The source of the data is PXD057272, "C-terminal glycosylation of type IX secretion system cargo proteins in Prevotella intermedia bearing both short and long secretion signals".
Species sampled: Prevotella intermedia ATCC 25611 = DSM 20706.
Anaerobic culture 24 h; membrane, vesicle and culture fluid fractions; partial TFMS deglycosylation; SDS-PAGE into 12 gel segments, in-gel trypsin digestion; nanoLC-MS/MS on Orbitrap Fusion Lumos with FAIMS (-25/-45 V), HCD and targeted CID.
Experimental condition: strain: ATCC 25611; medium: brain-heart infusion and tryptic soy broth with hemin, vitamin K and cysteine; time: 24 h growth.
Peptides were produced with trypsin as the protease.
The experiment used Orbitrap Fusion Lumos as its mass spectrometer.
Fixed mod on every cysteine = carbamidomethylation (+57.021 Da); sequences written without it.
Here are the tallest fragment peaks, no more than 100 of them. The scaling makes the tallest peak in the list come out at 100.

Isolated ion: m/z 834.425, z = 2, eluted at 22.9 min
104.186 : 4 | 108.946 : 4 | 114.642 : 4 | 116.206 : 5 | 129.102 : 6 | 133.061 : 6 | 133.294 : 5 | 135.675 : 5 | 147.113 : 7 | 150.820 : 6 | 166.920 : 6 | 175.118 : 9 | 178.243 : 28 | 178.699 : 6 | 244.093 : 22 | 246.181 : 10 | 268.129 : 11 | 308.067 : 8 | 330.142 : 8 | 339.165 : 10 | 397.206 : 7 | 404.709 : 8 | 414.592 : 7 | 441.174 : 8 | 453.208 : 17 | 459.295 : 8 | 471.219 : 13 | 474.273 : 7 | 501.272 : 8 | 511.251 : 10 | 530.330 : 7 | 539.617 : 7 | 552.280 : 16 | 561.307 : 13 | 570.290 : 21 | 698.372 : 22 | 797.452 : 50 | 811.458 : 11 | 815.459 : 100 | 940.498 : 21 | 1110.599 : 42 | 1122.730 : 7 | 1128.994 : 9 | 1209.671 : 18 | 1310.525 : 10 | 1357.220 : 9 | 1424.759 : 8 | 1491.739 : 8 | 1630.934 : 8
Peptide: DQSQVGIEIHSGKNR, confident, 99%
Matched intensity: 28%
Cleavages seen: 9 of 14
Explained peaks:
175.118: y1
474.273: y4
561.307: y5
698.372: y6
811.458: y7
940.498: y8
1110.599: y10
1209.671: y11
1424.759: y13
244.093: b2
441.174: b4-H2O